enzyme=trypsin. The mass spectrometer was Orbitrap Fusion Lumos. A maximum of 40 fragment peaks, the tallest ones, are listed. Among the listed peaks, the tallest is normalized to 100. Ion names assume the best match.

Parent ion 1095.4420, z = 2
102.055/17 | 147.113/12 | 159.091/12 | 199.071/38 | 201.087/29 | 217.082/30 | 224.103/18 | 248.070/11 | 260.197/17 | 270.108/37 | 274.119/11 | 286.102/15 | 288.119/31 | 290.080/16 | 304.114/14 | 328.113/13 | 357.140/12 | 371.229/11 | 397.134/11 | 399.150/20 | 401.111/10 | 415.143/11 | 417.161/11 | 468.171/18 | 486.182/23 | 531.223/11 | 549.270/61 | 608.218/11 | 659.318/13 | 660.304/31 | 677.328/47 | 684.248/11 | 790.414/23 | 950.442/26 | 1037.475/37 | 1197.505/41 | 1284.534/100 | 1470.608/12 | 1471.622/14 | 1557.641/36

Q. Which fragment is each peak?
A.
147.113: y1 +K
260.197: y2 +L
549.270: y4 +C[Carbamidomethyl]E
677.328: y5 +Q
790.414: y6 +I
950.442: y7 +C[Carbamidomethyl]
1037.475: y8 +S
1197.505: y9 +C[Carbamidomethyl]
1284.534: y10 +S
1470.608: y11 +W
1557.641: y12 +S
217.082: b2 +ES
288.119: b3 +A
417.161: b4 +E
371.229: y3-H2O
659.318: y5-H2O
660.304: y5-NH3
199.071: b2-H2O
270.108: b3-H2O
399.150: b4-H2O
486.182: b5-H2O
102.055: a1
201.087: internal AE
248.070: internal SC[Carbamidomethyl]
274.119: internal SW
286.102: internal SES-H2O
290.080: internal C[Carbamidomethyl]E
304.114: internal SES
531.223: internal IQC[Carbamidomethyl]E
159.091: imm W
1471.622: y11 isotope

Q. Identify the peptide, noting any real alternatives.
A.
* ESAESESWSC[Carbamidomethyl]SC[Carbamidomethyl]IQC[Carbamidomethyl]ELK, probability 0.99

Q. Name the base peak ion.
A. The ion at m/z 1284.534 is y10, corresponding to the last 10 residues (SCSCIQCELK), charge 1+.